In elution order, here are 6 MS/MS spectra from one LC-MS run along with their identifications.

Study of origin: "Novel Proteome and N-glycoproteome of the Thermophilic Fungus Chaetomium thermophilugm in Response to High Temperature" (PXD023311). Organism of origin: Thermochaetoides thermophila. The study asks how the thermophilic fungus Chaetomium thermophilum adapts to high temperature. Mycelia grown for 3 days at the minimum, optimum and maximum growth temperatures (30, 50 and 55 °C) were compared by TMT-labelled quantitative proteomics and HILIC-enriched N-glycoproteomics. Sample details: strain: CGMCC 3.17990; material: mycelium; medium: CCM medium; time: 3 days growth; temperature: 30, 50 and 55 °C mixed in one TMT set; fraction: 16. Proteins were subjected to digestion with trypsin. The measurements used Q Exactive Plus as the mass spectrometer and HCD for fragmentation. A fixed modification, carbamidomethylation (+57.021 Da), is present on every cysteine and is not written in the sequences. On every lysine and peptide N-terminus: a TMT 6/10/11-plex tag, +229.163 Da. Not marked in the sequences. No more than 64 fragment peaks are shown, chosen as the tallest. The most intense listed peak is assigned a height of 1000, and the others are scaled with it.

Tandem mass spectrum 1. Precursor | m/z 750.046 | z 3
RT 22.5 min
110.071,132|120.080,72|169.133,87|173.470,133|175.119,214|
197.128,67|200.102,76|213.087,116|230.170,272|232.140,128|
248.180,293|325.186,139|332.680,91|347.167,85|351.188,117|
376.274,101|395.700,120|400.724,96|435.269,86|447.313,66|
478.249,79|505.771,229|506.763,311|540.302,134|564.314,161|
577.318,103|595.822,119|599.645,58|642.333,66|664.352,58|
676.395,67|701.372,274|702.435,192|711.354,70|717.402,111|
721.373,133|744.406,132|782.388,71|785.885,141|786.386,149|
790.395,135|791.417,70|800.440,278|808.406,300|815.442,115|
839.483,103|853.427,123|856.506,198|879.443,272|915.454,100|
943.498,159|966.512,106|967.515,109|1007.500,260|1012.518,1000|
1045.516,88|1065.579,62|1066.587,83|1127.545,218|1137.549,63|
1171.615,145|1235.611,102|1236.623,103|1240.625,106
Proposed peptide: TM(+15.99)VSGSAQLDPDVHEFLR selected as M+1
How sure: 99%
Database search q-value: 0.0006 | Species: Chaetomium thermophilum | Measured neutral mass: 2247.116 Da (M+1 peak)
Peak identities:
110.071,132 <imm(H)>|120.080,72 <imm(F)>|169.133,87 <?>|173.470,133 <?>|175.119,214 <y1>|
197.128,67 <?>|200.102,76 <internal AQ>|213.087,116 <internal DP>|230.170,272 <tag ion>|232.140,128 <?>|
248.180,293 <?>|325.186,139 <?>|332.680,91 <?>|347.167,85 <?>|351.188,117 <y5(2+)>|
376.274,101 <?>|395.700,120 <?>|400.724,96 <y6(2+)>|435.269,86 <y3>|447.313,66 <?>|
478.249,79 <b2>|505.771,229 <?>|506.763,311 <y8(2+)>|540.302,134 <?>|564.314,161 <y4>|
577.318,103 <b3>|595.822,119 <?>|599.645,58 <?>|642.333,66 <?>|664.352,58 <b4>|
676.395,67 <?>|701.372,274 <y5>|702.435,192 <?>|711.354,70 <y12-H2O(2+)>|717.402,111 <?>|
721.373,133 <b5>|744.406,132 <b6-CH4SO>|782.388,71 <?>|785.885,141 <?>|786.386,149 <?>|
790.395,135 <b6-H2O>|791.417,70 <?>|800.440,278 <y6>|808.406,300 <b6>|815.442,115 <b7-CH4SO>|
839.483,103 <?>|853.427,123 <?>|856.506,198 <?>|879.443,272 <b7>|915.454,100 <?>|
943.498,159 <b8-CH4SO>|966.512,106 <?>|967.515,109 <?>|1007.500,260 <b8>|1012.518,1000 <y8>|
1045.516,88 <?>|1065.579,62 <?>|1066.587,83 <?>|1127.545,218 <y9>|1137.549,63 <?>|
1171.615,145 <b10-CH4SO>|1235.611,102 <b10>|1236.623,103 <b10+i>|1240.625,106 <y10>

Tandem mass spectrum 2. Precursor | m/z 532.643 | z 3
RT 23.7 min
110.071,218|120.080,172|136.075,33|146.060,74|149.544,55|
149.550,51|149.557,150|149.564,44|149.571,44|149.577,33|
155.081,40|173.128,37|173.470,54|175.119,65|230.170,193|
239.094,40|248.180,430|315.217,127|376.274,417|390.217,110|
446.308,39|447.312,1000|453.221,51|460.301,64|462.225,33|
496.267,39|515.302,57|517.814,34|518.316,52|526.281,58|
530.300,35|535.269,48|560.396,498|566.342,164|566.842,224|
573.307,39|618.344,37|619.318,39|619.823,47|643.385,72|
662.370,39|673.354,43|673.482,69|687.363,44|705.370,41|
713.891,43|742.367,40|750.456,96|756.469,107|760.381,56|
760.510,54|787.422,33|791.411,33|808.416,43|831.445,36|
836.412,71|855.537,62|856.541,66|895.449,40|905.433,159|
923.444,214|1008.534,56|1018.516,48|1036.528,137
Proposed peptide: W(+31.99)SPGFSLLAK
How sure: 90%
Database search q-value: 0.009 | Species: Chaetomium thermophilum | Measured neutral mass: 1594.907 Da
Peak identities:
110.071,218 <?>|120.080,172 <imm(F)>|136.075,33 <?>|146.060,74 <?>|149.544,55 <?>|
149.550,51 <?>|149.557,150 <?>|149.564,44 <?>|149.571,44 <?>|149.577,33 <?>|
155.081,40 <internal PG>|173.128,37 <?>|173.470,54 <?>|175.119,65 <?>|230.170,193 <tag ion>|
239.094,40 <?>|248.180,430 <?>|315.217,127 <?>|376.274,417 <y1>|390.217,110 <?>|
446.308,39 <?>|447.312,1000 <y2>|453.221,51 <?>|460.301,64 <?>|462.225,33 <?>|
496.267,39 <?>|515.302,57 <?>|517.814,34 <?>|518.316,52 <?>|526.281,58 <?>|
530.300,35 <?>|535.269,48 <b2>|560.396,498 <y3>|566.342,164 <?>|566.842,224 <?>|
573.307,39 <?>|618.344,37 <?>|619.318,39 <?>|619.823,47 <?>|643.385,72 <?>|
662.370,39 <?>|673.354,43 <?>|673.482,69 <y4>|687.363,44 <?>|705.370,41 <?>|
713.891,43 <?>|742.367,40 <?>|750.456,96 <?>|756.469,107 <?>|760.381,56 <?>|
760.510,54 <y5>|787.422,33 <?>|791.411,33 <?>|808.416,43 <a5>|831.445,36 <?>|
836.412,71 <b5>|855.537,62 <?>|856.541,66 <?>|895.449,40 <a6>|905.433,159 <b6-H2O>|
923.444,214 <b6>|1008.534,56 <a7>|1018.516,48 <b7-H2O>|1036.528,137 <b7>

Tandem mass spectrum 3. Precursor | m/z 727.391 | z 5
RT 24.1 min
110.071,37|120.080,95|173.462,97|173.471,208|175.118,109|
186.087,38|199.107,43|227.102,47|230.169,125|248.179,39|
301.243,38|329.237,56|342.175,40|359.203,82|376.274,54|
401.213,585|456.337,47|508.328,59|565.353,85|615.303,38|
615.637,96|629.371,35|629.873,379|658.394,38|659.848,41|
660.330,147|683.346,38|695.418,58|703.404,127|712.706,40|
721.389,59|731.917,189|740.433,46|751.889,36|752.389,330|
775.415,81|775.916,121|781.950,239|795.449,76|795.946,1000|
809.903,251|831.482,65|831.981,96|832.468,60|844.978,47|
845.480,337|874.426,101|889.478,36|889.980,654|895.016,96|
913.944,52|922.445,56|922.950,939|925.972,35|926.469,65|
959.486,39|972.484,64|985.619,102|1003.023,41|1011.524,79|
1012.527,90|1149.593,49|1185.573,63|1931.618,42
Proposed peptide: IISDKNEFGQVVPEN(+0.98)GQKWDATEPSR
How sure: 98%
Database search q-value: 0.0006 | Species: Chaetomium thermophilum | Measured neutral mass: 3631.919 Da
Peak identities:
110.071,37 <?>|120.080,95 <imm(F)>|173.462,97 <?>|173.471,208 <?>|175.118,109 <y1>|
186.087,38 <internal GQ>|199.107,43 <internal PE-CO>|227.102,47 <internal PE>|230.169,125 <tag ion>|248.179,39 <?>|
301.243,38 <?>|329.237,56 <?>|342.175,40 <y3-NH3>|359.203,82 <y3>|376.274,54 <?>|
401.213,585 <?>|456.337,47 <b2>|508.328,59 <b5(2+)>|565.353,85 <b6(2+)>|615.303,38 <?>|
615.637,96 <y14(3+)>|629.371,35 <?>|629.873,379 <b7(2+)>|658.394,38 <b4>|659.848,41 <y9(2+)>|
660.330,147 <y6>|683.346,38 <?>|695.418,58 <?>|703.404,127 <b8(2+)>|712.706,40 <?>|
721.389,59 <?>|731.917,189 <b9(2+)>|740.433,46 <?>|751.889,36 <?>|752.389,330 <y11(2+)>|
775.415,81 <?>|775.916,121 <?>|781.950,239 <?>|795.449,76 <?>|795.946,1000 <b10(2+)>|
809.903,251 <y12(2+)>|831.482,65 <?>|831.981,96 <?>|832.468,60 <?>|844.978,47 <?>|
845.480,337 <b11(2+)>|874.426,101 <y13(2+)>|889.478,36 <?>|889.980,654 <?>|895.016,96 <b12(2+)>|
913.944,52 <y14-H2O(2+)>|922.445,56 <?>|922.950,939 <y14(2+)>|925.972,35 <?>|926.469,65 <?>|
959.486,39 <?>|972.484,64 <y15(2+)>|985.619,102 <?>|1003.023,41 <?>|1011.524,79 <?>|
1012.527,90 <?>|1149.593,49 <b17-NH3(2+)>|1185.573,63 <?>|1931.618,42 <?>

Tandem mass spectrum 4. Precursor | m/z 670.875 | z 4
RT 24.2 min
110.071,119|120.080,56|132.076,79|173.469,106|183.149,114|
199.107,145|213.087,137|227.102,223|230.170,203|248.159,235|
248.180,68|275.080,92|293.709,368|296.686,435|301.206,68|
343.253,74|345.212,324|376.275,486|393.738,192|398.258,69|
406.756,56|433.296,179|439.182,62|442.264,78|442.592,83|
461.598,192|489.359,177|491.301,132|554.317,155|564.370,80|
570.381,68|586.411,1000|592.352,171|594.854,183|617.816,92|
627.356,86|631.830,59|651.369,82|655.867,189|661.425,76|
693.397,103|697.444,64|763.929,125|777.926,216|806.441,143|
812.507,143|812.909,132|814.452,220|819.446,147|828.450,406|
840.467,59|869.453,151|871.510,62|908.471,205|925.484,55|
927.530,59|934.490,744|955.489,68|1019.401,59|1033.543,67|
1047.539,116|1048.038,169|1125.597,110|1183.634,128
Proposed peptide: IGVAVSDRPEGPFTPDPEPIK selected as M+1
How sure: 99%
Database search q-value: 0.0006 | Species: Chaetomium thermophilum | Measured neutral mass: 2679.471 Da (M+1 peak)
Peak identities:
110.071,119 <?>|120.080,56 <imm(F)>|132.076,79 <?>|173.469,106 <?>|183.149,114 <?>|
199.107,145 <internal TP>|213.087,137 <internal PD>|227.102,223 <internal PE>|230.170,203 <tag ion>|248.159,235 <?>|
248.180,68 <?>|275.080,92 <?>|293.709,368 <y3(2+)>|296.686,435 <?>|301.206,68 <?>|
343.253,74 <b1>|345.212,324 <?>|376.275,486 <y1>|393.738,192 <?>|398.258,69 <?>|
406.756,56 <y5(2+)>|433.296,179 <?>|439.182,62 <internal PDPE>|442.264,78 <?>|442.592,83 <?>|
461.598,192 <?>|489.359,177 <y2>|491.301,132 <?>|554.317,155 <b9-NH3(2+)>|564.370,80 <?>|
570.381,68 <b4>|586.411,1000 <y3>|592.352,171 <?>|594.854,183 <?>|617.816,92 <?>|
627.356,86 <b10(2+)>|631.830,59 <?>|651.369,82 <?>|655.867,189 <b11(2+)>|661.425,76 <?>|
693.397,103 <?>|697.444,64 <y4-H2O>|763.929,125 <?>|777.926,216 <b13(2+)>|806.441,143 <?>|
812.507,143 <y5>|812.909,132 <?>|814.452,220 <?>|819.446,147 <b14-H2O(2+)>|828.450,406 <b14(2+)>|
840.467,59 <?>|869.453,151 <?>|871.510,62 <b7>|908.471,205 <?>|925.484,55 <b16-H2O(2+)>|
927.530,59 <y6>|934.490,744 <b16(2+)>|955.489,68 <?>|1019.401,59 <?>|1033.543,67 <?>|
1047.539,116 <b18(2+)>|1048.038,169 <b18(2+)+i>|1125.597,110 <?>|1183.634,128 <?>

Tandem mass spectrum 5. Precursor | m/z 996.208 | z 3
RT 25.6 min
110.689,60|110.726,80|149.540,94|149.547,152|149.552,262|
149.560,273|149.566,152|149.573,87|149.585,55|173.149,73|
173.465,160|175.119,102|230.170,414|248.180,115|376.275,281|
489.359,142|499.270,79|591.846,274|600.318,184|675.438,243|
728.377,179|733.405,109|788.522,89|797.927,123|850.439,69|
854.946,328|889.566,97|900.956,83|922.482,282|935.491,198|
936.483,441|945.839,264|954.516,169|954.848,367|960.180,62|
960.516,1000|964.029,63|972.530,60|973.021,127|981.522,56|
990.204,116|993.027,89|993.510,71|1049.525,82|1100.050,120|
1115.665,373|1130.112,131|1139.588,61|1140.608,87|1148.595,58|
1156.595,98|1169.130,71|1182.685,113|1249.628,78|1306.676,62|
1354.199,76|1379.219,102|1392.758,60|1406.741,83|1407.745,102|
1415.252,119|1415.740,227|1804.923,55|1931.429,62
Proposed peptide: PSGEQPKPGEENYPETLWIK
How sure: 99%
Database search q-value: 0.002 | Species: Chaetomium thermophilum | Measured neutral mass: 2985.602 Da
Peak identities:
110.689,60 <?>|110.726,80 <?>|149.540,94 <?>|149.547,152 <?>|149.552,262 <?>|
149.560,273 <?>|149.566,152 <?>|149.573,87 <?>|149.585,55 <?>|173.149,73 <?>|
173.465,160 <?>|175.119,102 <?>|230.170,414 <tag ion>|248.180,115 <?>|376.275,281 <y1>|
489.359,142 <y2>|499.270,79 <?>|591.846,274 <b7(2+)>|600.318,184 <b4>|675.438,243 <y3>|
728.377,179 <b5>|733.405,109 <b10(2+)>|788.522,89 <y4>|797.927,123 <b11(2+)>|850.439,69 <?>|
854.946,328 <b12(2+)>|889.566,97 <y5>|900.956,83 <?>|922.482,282 <?>|935.491,198 <?>|
936.483,441 <b13(2+)>|945.839,264 <?>|954.516,169 <?>|954.848,367 <?>|960.180,62 <?>|
960.516,1000 <?>|964.029,63 <?>|972.530,60 <?>|973.021,127 <?>|981.522,56 <?>|
990.204,116 <prec-H2O(3+)>|993.027,89 <?>|993.510,71 <?>|1049.525,82 <b15(2+)>|1100.050,120 <b16(2+)>|
1115.665,373 <y7>|1130.112,131 <y15(2+)>|1139.588,61 <?>|1140.608,87 <?>|1148.595,58 <?>|
1156.595,98 <b17(2+)>|1169.130,71 <?>|1182.685,113 <b7>|1249.628,78 <b18(2+)>|1306.676,62 <?>|
1354.199,76 <?>|1379.219,102 <?>|1392.758,60 <y9>|1406.741,83 <?>|1407.745,102 <?>|
1415.252,119 <?>|1415.740,227 <?>|1804.923,55 <y13>|1931.429,62 <?>

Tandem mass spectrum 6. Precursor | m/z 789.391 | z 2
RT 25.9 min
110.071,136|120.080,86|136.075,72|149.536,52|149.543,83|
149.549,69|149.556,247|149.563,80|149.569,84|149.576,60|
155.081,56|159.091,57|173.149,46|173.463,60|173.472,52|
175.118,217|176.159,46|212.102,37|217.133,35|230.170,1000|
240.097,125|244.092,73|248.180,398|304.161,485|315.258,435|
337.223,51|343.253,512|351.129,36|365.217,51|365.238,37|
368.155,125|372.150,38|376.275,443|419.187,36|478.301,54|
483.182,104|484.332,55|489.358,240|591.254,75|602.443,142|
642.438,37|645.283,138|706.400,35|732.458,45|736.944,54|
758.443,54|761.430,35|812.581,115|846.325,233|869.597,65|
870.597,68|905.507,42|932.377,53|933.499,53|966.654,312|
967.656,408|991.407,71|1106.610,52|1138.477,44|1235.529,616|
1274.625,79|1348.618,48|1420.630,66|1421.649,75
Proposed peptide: IPFGAW(+31.99)PEDER
How sure: 90%
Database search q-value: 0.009 | Species: Chaetomium thermophilum | Measured neutral mass: 1576.767 Da
Peak identities:
110.071,136 <?>|120.080,86 <imm(F)>|136.075,72 <?>|149.536,52 <?>|149.543,83 <?>|
149.549,69 <?>|149.556,247 <?>|149.563,80 <?>|149.569,84 <?>|149.576,60 <?>|
155.081,56 <?>|159.091,57 <imm(W)>|173.149,46 <?>|173.463,60 <?>|173.472,52 <?>|
175.118,217 <y1>|176.159,46 <?>|212.102,37 <?>|217.133,35 <?>|230.170,1000 <tag ion>|
240.097,125 <?>|244.092,73 <?>|248.180,398 <?>|304.161,485 <y2>|315.258,435 <a1>|
337.223,51 <?>|343.253,512 <b1>|351.129,36 <?>|365.217,51 <?>|365.238,37 <?>|
368.155,125 <?>|372.150,38 <?>|376.275,443 <?>|419.187,36 <y3>|478.301,54 <?>|
483.182,104 <?>|484.332,55 <?>|489.358,240 <?>|591.254,75 <internal PFGAW(+31.99)>|602.443,142 <?>|
642.438,37 <?>|645.283,138 <y5>|706.400,35 <?>|732.458,45 <?>|736.944,54 <?>|
758.443,54 <?>|761.430,35 <?>|812.581,115 <?>|846.325,233 <y6-NH3>|869.597,65 <?>|
870.597,68 <?>|905.507,42 <a6>|932.377,53 <?>|933.499,53 <b6>|966.654,312 <?>|
967.656,408 <?>|991.407,71 <y8>|1106.610,52 <?>|1138.477,44 <y9>|1235.529,616 <y10>|
1274.625,79 <b9>|1348.618,48 <?>|1420.630,66 <?>|1421.649,75 <?>